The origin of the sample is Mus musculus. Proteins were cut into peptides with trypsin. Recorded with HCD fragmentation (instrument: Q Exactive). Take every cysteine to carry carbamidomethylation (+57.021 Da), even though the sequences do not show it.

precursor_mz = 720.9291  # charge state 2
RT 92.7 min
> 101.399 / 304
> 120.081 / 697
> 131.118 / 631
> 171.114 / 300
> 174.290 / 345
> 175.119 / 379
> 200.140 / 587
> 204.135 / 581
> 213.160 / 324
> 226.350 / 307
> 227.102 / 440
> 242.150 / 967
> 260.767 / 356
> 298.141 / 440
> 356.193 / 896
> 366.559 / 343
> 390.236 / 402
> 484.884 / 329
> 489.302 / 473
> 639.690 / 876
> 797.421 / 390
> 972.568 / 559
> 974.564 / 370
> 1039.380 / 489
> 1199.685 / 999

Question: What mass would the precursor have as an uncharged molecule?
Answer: 1439.844 Da. Working: subtract the proton mass 1.00728 from the m/z, then multiply by 2.

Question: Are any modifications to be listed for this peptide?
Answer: No, none.

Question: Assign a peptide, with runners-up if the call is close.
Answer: LQNILEQIVSVGK, 99%

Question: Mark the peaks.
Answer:
204.135: y2
242.150: b2
356.193: b3
390.236: y4
489.302: y5
972.568: y9
1199.685: y11